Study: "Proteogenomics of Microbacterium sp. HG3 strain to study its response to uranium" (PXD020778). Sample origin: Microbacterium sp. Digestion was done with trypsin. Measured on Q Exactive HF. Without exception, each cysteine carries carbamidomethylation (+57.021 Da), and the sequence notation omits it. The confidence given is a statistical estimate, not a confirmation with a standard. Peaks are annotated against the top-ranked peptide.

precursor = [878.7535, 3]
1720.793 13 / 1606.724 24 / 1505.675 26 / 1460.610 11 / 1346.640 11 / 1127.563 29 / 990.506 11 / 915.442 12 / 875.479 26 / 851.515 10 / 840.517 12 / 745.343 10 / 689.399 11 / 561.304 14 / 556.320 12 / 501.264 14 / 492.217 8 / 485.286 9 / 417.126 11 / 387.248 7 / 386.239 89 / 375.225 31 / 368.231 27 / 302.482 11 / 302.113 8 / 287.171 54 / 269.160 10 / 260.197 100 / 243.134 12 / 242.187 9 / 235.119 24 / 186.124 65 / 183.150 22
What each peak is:
260.197 → y2
375.225 → y3
561.304 → y4
689.399 → y5
875.479 → y6
990.506 → y7
1127.563 → y8
1505.675 → y11
1606.724 → y12
287.171 → b3
386.239 → b4
501.264 → b5
745.343 → b7
915.442 → b9
242.187 → y2-H2O
269.160 → b3-H2O
368.231 → b4-H2O
186.124 → int GK
302.113 → int DW
417.126 → int DEDG
Interpretation: TGKVDEDGILTCSMHDWKWDLK - 0.99
Monoisotopic mass: 2633.2254 Da
Precursor error: +5.0 ppm
Explained intensity: 78%
Residues the ladder does not order: T1-K3, E6-D7, G8-I9, C12-M14, L21-K22